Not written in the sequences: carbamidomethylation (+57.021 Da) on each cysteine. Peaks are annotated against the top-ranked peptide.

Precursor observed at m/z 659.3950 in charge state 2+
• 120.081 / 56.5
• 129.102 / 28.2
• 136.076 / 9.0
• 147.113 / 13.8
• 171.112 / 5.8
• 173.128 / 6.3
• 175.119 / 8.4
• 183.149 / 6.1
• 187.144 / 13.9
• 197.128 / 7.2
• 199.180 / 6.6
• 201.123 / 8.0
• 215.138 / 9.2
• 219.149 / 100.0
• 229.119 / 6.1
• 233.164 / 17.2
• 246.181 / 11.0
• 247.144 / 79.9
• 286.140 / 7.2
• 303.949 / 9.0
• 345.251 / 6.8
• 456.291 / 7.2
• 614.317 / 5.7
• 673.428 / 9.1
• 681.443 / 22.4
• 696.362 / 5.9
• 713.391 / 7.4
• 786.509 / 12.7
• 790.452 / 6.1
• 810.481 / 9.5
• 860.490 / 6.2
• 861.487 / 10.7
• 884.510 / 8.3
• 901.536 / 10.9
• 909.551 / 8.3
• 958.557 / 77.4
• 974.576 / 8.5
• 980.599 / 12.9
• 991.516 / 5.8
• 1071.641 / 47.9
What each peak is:
- 120.08: imm. F
- 129.10: y1-H2O
- 147.11: y1
- 171.11: IG internal
- 187.14: TL-CO internal
- 197.13: TL-H2O internal
- 201.12: N(+0.98)L-CO internal
- 215.14: TL internal
- 219.15: a2
- 229.12: N(+0.98)L internal
- 246.18: y2
- 247.14: b2
- 286.14: IGN(+0.98) internal
- 345.25: y3
- 673.43: y6
- 786.51: y7
- 884.51: y8-NH3
- 901.54: y8
- 958.56: y9
- 1071.64: y10
Rank 1: VFIGN(+0.98)LNTLVVK, firm
Explained intensity: 74%
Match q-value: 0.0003

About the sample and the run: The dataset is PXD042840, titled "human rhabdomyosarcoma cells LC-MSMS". organism=Homo sapiens. Recorded for this sample: strain: RD cell line; EV-A71 strain H; material: cells; medium: DMEM with 2% FBS; treatment: EV-A71 infection + Pien Tze Huang; dose: 20 µg/mL Pien Tze Huang; MOI 0.01; time: 24 h. For digestion, trypsin was used. Instrument: Q Exactive HF; fragmentation: HCD.